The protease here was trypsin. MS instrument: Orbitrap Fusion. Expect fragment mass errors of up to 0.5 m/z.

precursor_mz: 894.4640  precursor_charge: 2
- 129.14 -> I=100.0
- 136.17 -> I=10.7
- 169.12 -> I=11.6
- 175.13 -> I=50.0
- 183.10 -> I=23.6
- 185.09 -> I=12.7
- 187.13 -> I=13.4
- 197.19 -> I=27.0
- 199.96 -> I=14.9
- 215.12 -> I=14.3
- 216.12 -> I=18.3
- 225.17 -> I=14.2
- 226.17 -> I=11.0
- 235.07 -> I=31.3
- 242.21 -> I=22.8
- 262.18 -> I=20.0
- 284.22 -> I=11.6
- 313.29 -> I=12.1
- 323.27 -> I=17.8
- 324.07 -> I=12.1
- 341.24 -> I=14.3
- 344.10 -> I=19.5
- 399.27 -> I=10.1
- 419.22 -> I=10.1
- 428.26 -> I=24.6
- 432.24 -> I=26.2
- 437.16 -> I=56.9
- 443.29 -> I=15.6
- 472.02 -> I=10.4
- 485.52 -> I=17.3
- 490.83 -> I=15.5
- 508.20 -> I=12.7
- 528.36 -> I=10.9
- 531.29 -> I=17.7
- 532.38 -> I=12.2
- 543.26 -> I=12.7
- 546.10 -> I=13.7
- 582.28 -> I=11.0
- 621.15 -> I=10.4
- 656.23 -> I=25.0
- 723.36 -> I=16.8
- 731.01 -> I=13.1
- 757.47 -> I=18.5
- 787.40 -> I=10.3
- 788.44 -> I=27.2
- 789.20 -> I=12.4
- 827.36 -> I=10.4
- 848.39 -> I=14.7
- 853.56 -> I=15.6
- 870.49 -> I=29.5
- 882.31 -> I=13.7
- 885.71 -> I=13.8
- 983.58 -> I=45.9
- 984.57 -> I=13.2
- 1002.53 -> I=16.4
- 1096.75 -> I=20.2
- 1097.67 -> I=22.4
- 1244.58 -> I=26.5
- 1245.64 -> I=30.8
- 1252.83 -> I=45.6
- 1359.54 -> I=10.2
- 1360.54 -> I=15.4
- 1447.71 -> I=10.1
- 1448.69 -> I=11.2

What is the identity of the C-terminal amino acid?
K, that is, lysine.

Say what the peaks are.
428.26	y4
656.23	y7 +GNG
757.47	y8 +T
870.49	y9 +L
983.58	y10 +L
1096.75	y11 +I
1252.83	y13 +GV
235.07	b2 +M[+15.9949]S
437.16	b4 +SD
129.14	y1-H2O
582.28	y6-NH3
419.22	b4-H2O
787.40	b8-H2O
508.20	a5
885.71	p-H2O++
984.57	y10 isotope

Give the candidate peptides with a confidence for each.
M[+15.9949]SSDVGVILLTGNGPSPK
Estimated confidence: confident, 98%

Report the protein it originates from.
1,4-dihydroxy-2-naphthoyl-CoA synthase (menB, A0QRD3), residues 73 to 90.

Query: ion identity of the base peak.
m/z 129.14 is due to y1-H2O, that is, the last residue (K), charge 1+ after loss of water.

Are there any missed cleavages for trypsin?
Missed cleavages: none.